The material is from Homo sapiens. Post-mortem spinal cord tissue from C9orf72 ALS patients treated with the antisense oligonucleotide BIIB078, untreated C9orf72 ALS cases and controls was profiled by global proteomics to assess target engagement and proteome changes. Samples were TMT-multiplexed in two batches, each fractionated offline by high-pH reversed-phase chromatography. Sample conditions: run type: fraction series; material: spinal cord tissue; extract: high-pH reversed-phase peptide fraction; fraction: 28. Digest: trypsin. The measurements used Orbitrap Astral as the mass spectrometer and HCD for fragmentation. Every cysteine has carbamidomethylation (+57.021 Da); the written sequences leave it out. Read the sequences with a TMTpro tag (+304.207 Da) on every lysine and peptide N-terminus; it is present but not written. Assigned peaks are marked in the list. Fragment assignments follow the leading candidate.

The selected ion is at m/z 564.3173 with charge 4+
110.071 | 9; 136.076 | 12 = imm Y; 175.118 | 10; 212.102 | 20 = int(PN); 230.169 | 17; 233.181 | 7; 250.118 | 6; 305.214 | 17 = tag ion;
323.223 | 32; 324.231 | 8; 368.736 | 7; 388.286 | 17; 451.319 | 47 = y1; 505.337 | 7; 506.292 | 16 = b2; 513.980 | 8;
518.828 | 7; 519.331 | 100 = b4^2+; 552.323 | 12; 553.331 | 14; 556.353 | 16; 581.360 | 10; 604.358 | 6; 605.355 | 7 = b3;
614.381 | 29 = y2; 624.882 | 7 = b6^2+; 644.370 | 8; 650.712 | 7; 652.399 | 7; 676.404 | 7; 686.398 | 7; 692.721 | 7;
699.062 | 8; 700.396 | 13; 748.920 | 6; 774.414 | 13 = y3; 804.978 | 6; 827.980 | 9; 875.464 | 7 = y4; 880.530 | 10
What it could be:
1. SNVKPNMTCYK (confidence 99%)
Modifications: only the fixed ones
Chemical formula: C80[13C]21H167N19[15N]6O27S2
Calculated monoisotopic mass: 2253.2431 Da
Share of listed intensity explained: 49%
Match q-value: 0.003
Measured neutral mass: 2253.240 Da